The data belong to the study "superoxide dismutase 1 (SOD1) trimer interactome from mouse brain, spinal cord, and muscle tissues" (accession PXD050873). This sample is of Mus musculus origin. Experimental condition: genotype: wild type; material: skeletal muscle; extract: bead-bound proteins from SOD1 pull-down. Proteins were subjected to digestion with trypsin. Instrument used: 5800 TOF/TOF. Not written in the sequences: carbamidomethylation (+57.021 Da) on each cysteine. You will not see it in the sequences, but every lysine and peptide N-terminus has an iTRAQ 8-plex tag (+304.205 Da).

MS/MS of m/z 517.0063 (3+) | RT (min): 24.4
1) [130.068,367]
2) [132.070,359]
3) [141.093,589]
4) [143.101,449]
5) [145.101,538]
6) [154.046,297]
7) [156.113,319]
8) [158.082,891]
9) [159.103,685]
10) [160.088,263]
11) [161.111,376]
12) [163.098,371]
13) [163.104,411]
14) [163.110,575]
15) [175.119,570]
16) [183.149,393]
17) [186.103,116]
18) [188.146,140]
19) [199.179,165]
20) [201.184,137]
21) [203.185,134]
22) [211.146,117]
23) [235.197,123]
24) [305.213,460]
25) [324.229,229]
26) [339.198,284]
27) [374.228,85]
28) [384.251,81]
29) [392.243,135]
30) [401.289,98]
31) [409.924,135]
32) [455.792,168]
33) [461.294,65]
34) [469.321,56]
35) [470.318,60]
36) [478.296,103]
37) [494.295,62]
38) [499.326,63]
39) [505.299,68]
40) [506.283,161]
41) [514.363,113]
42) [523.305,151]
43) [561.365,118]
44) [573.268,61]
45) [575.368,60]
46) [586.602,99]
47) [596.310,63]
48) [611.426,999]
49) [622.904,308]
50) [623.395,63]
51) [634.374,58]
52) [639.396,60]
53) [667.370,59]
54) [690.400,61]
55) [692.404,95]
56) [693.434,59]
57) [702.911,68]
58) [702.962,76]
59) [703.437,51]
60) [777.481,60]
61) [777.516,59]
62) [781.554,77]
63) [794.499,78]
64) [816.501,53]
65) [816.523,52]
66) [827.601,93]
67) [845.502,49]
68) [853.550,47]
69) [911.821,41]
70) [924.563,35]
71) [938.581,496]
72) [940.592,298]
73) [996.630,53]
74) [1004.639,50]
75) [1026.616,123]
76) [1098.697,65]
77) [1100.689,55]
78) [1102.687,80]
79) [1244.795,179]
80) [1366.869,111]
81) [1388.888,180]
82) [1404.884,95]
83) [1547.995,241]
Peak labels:
  175.119 y1
  305.213 whole tag
  392.243 b1
  401.289 y3
  478.296 a2
  506.283 b2
  514.363 y4
  611.426 y5
  622.904 b6-NH3(2+)
  938.581 b3
  1244.795 b6-NH3
Proposed peptide: SNKPIILR
Confidence: high, 99%
Modifications: only the fixed ones
Formula: C56[13C]14H125N19[15N]2O17
Explained intensity: 23%
Backbone bonds with an ion: 6 of 7
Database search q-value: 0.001
From protein: Desmoplakin (Dsp, E9Q557)
Residues: 469-476
Precursor neutral mass: 1547.997 Da
Order not fixed by the main ion series: none